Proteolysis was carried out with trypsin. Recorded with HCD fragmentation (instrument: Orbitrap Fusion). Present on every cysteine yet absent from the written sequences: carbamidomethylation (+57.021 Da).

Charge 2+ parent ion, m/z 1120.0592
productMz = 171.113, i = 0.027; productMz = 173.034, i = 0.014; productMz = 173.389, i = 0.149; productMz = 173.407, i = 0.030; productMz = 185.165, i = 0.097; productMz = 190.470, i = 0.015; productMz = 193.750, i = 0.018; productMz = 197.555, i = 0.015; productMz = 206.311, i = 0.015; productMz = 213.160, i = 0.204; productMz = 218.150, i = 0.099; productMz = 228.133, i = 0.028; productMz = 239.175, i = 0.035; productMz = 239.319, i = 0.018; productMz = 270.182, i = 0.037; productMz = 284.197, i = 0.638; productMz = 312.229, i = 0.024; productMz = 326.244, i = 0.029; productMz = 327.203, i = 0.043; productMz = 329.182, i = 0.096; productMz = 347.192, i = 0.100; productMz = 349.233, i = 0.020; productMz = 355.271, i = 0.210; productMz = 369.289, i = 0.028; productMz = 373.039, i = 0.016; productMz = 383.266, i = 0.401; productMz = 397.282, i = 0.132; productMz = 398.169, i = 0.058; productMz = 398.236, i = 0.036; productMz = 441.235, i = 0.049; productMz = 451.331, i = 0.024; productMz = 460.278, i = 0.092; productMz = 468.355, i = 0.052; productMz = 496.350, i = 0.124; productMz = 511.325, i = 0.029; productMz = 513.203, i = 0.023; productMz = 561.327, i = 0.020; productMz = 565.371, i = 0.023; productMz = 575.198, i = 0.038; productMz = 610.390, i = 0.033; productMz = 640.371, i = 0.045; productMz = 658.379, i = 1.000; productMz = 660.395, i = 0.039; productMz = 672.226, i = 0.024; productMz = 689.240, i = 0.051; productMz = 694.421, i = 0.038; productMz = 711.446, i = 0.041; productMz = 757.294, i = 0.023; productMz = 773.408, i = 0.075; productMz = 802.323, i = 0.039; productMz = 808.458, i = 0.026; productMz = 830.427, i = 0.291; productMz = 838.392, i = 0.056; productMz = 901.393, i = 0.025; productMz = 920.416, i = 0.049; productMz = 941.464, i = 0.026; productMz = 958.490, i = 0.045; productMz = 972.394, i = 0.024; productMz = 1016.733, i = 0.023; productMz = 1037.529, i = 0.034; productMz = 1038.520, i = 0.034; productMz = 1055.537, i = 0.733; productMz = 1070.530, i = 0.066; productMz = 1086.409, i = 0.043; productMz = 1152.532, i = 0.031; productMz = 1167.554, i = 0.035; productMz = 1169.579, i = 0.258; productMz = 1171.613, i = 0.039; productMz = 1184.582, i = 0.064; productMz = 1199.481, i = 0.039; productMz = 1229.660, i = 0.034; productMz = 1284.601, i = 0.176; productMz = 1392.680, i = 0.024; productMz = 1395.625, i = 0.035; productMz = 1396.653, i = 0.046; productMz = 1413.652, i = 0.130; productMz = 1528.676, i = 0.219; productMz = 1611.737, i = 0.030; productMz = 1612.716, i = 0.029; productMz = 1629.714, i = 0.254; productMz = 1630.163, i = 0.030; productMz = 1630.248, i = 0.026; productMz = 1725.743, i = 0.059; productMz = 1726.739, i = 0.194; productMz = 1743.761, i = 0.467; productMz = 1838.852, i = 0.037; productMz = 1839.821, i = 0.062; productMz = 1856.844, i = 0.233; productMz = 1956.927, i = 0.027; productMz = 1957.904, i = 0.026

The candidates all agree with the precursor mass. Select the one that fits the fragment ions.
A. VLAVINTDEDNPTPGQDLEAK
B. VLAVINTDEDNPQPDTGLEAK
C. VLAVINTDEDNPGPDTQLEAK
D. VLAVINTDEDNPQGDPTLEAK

D, sequence VLAVINTDEDNPQGDPTLEAK. b and y ions matched in the spectrum: 20 for A, 21 for B, 20 for C and 24 for D.

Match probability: 99%
Peak annotations: 171.11 is internal AV; 185.17 is a2; 213.16 is b2; 218.15 is y2; 228.13 is internal IN; 284.20 is b3; 327.20 is internal VIN; 329.18 is y3-H2O; 347.19 is y3; 355.27 is a4; 383.27 is b4; 397.28 is internal LAVI; 398.17 is internal PQGD; 441.24 is internal PTLE; 460.28 is y4; 468.36 is a5; 496.35 is b5; 561.33 is y5; 610.39 is b6; 640.37 is y6-H2O; 658.38 is y6; 694.42 is b7-NH3; 711.45 is b7; 773.41 is y7; 808.46 is b8-H2O; 830.43 is y8; 920.42 is y17-NH3++; 941.46 is y9-NH3; 958.49 is y9; 1037.53 is y10-H2O; 1038.52 is y10-NH3; 1055.54 is y10; 1070.53 is b10; 1167.55 is b11-NH3; 1169.58 is y11; 1184.58 is b11; 1284.60 is y12; 1392.68 is b13-NH3; 1395.63 is y13-H2O; 1413.65 is y13; 1528.68 is y14; 1612.72 is y15-NH3; 1629.71 is y15; 1725.74 is y16-H2O; 1726.74 is y16-NH3; 1743.76 is y16; 1838.85 is y17-H2O; 1839.82 is y17-NH3; 1856.84 is y17